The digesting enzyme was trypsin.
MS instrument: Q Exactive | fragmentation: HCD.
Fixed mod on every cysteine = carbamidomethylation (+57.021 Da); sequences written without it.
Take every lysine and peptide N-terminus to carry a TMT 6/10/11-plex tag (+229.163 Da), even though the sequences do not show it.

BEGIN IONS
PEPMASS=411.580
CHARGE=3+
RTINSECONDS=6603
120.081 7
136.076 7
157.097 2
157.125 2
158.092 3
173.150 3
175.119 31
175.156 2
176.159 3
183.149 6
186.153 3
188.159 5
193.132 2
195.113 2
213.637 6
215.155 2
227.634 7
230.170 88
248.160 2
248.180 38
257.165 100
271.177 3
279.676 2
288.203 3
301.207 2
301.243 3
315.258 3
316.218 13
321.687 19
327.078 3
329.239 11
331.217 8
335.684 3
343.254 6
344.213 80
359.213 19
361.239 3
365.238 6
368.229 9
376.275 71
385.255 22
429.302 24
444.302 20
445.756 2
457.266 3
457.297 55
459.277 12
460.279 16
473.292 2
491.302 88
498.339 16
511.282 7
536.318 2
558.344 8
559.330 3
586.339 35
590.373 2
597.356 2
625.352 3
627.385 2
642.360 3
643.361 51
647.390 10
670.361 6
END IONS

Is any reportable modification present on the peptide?
No modification to report.

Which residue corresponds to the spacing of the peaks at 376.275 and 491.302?
The step is 115.027; aspartate (D) has residue mass 115.027 and matches it.

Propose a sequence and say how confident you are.
NIEGVDK
Probability: 98%
Other candidates: -

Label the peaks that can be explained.
internal GV	157.10
tag ion	230.17
a_1+	316.22
b_1+	344.21
y_1+	376.28
a_2+	429.30
b_2+	457.30
y_2-H2O+	473.29
y_2+	491.30
a_3+	558.34
b_3+	586.34
y_3+	590.37
b_4-H2O+	625.35
b_4+	643.36
y_4+	647.39

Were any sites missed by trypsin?
Count: 0.